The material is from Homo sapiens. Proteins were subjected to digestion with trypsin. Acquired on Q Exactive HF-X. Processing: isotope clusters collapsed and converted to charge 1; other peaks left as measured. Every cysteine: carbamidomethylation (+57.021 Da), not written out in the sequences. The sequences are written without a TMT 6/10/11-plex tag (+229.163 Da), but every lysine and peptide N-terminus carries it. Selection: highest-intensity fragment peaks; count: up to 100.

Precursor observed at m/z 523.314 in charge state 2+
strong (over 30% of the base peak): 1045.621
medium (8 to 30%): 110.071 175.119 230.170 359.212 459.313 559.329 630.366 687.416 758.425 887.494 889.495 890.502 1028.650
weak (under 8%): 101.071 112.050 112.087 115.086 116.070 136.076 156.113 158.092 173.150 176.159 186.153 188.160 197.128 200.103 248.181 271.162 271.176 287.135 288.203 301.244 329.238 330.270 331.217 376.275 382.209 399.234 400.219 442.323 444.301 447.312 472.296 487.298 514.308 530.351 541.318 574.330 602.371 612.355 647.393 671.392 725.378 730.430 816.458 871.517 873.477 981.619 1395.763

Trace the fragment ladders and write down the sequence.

In neutral form, the 2+ precursor at m/z 523.314 has a mass of 1044.613 Da.

y series (read from the C-terminus; start 19.018, water plus a proton):
y1 175.119: +156.101 = R
y2 288.203: +113.084 = L/I
y4 487.298: +199.095 = possibly A + Q
y5 574.330: +87.032 = S
y6 687.416: +113.086 = L/I
Gap from the last y ion to MH+: 358.20 = E with the terminal +229.16

b series, N-terminal end first, starting from the mass of a proton (1.007):
b1 359.212: +358.205 = E with the terminal +229.16
b2 472.296: +113.084 = L/I
b3 559.329: +87.033 = S
b4 630.366: +71.037 = A
b5 758.425: +128.059 = Q
Delta mass, final b ion to full peptide (MH+ minus water): 269.19 = possibly L/I + R

The peptide that matches is EISAQIR, with a calculated mass of 1044.613 Da. The mass differences alone cannot distinguish L from I.

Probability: 0.85
Alternative assignments: ELSAQIR (0.15)
Assignments, taking the likeliest candidate:
m/z 101.071: imm Q
m/z 112.087: imm R-NH3
m/z 158.092: y(1)-NH3
m/z 175.119: y(1)
m/z 230.170: cleaved tag
m/z 271.176: y(2)-NH3
m/z 287.135: internal-SAQ
m/z 288.203: y(2)
m/z 331.217: a(1)
m/z 359.212: b(1)
m/z 399.234: y(3)-NH3
m/z 400.219: internal-ISAQ
m/z 444.301: a(2)
m/z 472.296: b(2)
m/z 487.298: y(4)
m/z 514.308: prec-H2O++
m/z 541.318: b(3)-H2O
m/z 559.329: b(3)
m/z 574.330: y(5)
m/z 602.371: a(4)
m/z 612.355: b(4)-H2O
m/z 630.366: b(4)
m/z 687.416: y(6)
m/z 730.430: a(5)
m/z 758.425: b(5)
m/z 1045.621: prec